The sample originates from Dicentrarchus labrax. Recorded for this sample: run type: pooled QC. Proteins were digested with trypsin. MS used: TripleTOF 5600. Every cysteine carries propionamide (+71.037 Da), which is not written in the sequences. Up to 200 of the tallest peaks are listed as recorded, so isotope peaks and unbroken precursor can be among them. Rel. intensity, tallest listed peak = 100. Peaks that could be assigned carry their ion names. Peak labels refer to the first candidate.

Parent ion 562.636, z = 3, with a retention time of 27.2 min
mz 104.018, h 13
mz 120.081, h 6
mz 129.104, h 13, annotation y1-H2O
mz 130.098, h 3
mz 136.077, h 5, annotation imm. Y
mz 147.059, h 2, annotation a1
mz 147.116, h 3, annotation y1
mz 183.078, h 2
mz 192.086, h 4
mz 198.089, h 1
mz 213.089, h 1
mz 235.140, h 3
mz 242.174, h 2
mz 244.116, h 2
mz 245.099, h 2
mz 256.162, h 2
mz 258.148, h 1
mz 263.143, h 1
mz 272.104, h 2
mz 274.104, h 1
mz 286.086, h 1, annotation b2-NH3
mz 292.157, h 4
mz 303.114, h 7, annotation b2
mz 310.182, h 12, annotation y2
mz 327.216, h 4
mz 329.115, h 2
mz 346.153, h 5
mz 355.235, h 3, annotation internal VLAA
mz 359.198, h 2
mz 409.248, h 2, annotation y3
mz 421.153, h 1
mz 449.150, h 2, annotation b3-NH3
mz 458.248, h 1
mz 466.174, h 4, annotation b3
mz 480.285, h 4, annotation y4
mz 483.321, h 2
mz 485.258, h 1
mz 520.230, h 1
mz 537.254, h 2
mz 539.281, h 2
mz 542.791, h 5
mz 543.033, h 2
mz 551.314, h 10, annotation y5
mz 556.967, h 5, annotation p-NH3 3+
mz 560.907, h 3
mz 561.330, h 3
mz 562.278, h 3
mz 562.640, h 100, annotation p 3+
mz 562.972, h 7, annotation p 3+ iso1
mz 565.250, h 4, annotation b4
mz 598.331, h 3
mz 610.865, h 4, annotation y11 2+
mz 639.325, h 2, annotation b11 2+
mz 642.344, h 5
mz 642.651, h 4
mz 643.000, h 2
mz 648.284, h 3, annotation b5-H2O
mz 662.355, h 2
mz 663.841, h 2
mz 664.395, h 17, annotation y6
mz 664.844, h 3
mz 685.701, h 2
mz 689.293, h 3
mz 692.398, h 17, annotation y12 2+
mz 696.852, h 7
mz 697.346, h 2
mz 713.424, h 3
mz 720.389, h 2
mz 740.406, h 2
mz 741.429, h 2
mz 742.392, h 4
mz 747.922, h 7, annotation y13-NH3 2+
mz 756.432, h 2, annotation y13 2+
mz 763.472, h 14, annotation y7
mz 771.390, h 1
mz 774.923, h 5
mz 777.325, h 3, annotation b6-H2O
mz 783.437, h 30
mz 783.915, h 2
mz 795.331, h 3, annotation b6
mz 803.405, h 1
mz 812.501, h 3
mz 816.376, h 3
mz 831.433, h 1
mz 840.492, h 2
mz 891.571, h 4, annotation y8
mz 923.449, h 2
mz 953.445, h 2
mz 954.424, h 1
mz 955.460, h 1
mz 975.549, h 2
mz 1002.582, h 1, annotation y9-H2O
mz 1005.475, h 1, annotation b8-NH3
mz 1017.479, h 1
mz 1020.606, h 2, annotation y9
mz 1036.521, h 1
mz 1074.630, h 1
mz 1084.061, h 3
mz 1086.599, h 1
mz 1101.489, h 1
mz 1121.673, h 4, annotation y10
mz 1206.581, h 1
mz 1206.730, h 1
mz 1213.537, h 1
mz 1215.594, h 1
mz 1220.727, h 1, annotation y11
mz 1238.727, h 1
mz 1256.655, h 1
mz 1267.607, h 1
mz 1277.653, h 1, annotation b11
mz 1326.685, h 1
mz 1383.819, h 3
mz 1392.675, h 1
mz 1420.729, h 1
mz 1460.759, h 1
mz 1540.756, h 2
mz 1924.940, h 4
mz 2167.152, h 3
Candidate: CQYVTEKVLAAVYK
Match probability: 99%
Mods: only the fixed ones; Formula: C77H124N18O22S; Share of listed intensity explained: 55%; Backbone bonds with an ion: 13 of 13; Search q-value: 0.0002